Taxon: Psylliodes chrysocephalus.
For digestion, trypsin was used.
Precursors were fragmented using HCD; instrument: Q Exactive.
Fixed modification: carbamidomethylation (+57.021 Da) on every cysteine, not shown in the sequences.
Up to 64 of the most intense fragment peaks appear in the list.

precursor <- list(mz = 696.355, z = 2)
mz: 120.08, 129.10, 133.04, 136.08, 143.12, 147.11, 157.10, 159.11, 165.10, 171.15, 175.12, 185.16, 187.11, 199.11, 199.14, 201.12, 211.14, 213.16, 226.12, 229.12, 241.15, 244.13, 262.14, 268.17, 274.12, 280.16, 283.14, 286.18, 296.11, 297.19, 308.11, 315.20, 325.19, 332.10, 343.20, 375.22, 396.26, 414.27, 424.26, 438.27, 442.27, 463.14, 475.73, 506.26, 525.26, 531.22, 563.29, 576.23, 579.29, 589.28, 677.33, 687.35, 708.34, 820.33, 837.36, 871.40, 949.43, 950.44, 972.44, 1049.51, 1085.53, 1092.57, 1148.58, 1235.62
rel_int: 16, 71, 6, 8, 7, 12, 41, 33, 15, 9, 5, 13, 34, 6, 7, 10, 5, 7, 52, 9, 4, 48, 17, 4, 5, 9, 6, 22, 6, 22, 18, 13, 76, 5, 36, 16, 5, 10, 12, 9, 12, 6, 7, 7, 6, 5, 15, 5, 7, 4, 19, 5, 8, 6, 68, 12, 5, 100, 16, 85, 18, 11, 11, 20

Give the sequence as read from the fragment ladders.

Neutral mass 1390.695 Da (precursor m/z 696.355, 2+).

Starting from water plus a proton (19.018), the y series reads from the C-terminus:
y1 147.11: +128.09 = K
y2 262.14: +115.03 = D
y3 375.22: +113.08 = L/I
y4 506.26: +131.04 = M
y5 563.29: +57.03 = G
y6 677.33: +114.04 = N
y7 837.36: +160.03 = C(+57.02)
y8 950.44: +113.08 = L/I
y9 1049.51: +99.07 = V
y10 1148.58: +99.07 = V
y11 1235.62: +87.04 = S
Subtracting the last y ion from MH+: 156.08 = a gap that fits R, or G + V (order open)

From a start of one proton (1.007), the b ions read from the N-terminal end:
b? 157.10: +156.09 = a gap that fits R, or G + V (order open)
b? 244.13: +87.03 = S
b? 343.20: +99.07 = V
b? 442.27: +99.07 = V

Putting the steps together: (156.09 Da)SVVLCNGMLDK. This is not a full sequence. Each L may be isoleucine.

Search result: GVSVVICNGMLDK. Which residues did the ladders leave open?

The gap of 156.09 is GV, calculated 156.090.
The peptide's calculated mass is 1390.695 Da.

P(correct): 99%
Peaks accounted for: 147.11: y1, 262.14: y2, 375.22: y3, 506.26: y4, 563.29: y5, 677.33: y6, 837.36: y7, 950.44: y8, 475.73: y8(2+), 1049.51: y9, 525.26: y9(2+), 1148.58: y10, 1235.62: y11, 157.10: b2, 244.13: b3, 343.20: b4, 442.27: b5, 820.33: y7-NH3, 226.12: b3-H2O, 325.19: b4-H2O, 424.26: b5-H2O, 129.10: a2, 315.20: a4, 414.27: a5, 687.35: precursor-H2O(2+), 159.11: VS-CO internal, 171.15: VV-CO internal, 185.16: VI-CO internal, 187.11: VS internal, 199.14: VV internal, 201.12: LD-CO internal, 213.16: VI internal, 229.12: LD internal, 268.17: VSV-H2O internal, 274.12: IC internal, 286.18: VSV internal, 332.10: CNG internal, 463.14: CNGM internal, 133.04: C(cam) immonium
Likely co-fragmented peptide: FCLTYEATMTR [z=2] - 175.12: y1, 308.11: b2, 579.29: y5, 708.34: y6, 871.40: y7, 972.44: y8, 1085.53: y9